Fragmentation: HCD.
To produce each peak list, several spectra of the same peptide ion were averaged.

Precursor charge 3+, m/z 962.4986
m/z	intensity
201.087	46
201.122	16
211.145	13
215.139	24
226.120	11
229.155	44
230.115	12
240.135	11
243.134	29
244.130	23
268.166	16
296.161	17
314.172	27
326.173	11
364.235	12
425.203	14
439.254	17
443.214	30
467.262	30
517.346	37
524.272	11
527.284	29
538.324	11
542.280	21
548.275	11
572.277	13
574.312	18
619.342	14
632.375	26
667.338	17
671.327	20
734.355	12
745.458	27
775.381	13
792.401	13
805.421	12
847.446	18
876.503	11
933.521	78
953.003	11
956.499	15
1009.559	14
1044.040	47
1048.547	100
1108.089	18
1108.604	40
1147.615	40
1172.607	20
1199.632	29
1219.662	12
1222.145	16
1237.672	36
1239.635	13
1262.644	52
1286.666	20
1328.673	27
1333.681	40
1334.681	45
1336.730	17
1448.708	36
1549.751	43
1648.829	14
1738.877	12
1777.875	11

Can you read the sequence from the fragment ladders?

Neutral mass 2884.474 Da (precursor m/z 962.4986, 3+).

y series from the C-terminal end, starting value H2O + H+ (19.018):
y? 517.346: +498.328 = a gap, left open
y? 632.375: +115.029 = D
y? 745.458: +113.083 = L/I
y? 876.503: +131.045 = M
y? 933.521: +57.018 = G
y? 1048.547: +115.026 = D
y? 1147.615: +99.068 = V
y? 1262.644: +115.029 = D
y? 1333.681: +71.037 = A
y? 1448.708: +115.027 = D
y? 1549.751: +101.043 = T
y? 1648.829: +99.078 = V
y? 1777.875: +129.046 = E
From the last y ion to the whole peptide (MH+): 1107.61 = a gap, left open

b ions, from the N-terminus, starting at a proton (1.007):
b2 201.087: +200.080 = a gap that may be A + E, or C + P (this step gives no order)
b3 314.172: +113.085 = L/I
b4 443.214: +129.042 = E
b5 542.280: +99.066 = V
b6 671.327: +129.047 = E
b? 1009.559: +338.232 = a gap, left open
b? 1237.672: +228.113 = a gap that may be D + L/I, or E + V, or M + P (this step gives no order)
b? 1336.730: +99.058 = V
b? 1738.877: +402.147 = a gap, left open

From b 1009.559, y 1777.875 and the neutral mass: 99.05 = V

From these steps alone: <200.080>LEVE<338.232>VEVTDADVDGMLD<498.328>. Any L could be I.

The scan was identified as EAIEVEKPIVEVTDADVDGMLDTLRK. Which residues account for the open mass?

200.080 = EA (calculated 200.080)
338.232 = KPI (calculated 338.232)
498.328 = TLRK (calculated 498.328)
Its calculated mass is 2884.474 Da, and the precursor gives 2884.474.

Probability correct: 0.99
Annotation:
201.087 b2
201.122 int(VT)
211.145 int(PI)
215.139 int(TL)
243.134 int(IE)
296.161 b3-H2O
314.172 b3
425.203 b4-H2O
439.254 int(PIVE)
443.214 b4
467.262 y8++
517.346 y4
524.272 b5-H2O
538.324 int(PIVEV)
542.280 b5
574.312 y10++
619.342 b11++
632.375 y5
667.338 y12++
671.327 b6
745.458 y6
775.381 y14++
876.503 y7
933.521 y8
956.499 prec-H2O+++
1009.559 b9
1044.040 y19++
1048.547 y9
1108.089 y20++
1108.604 y20++ iso1
1147.615 y10
1172.607 y21++
1219.662 b11-H2O
1222.145 y22++
1237.672 b11
1262.644 y11
1286.666 y23++
1333.681 y12
1334.681 y12 iso1
1336.730 b12
1448.708 y13
1549.751 y14
1648.829 y15
1738.877 b16
1777.875 y16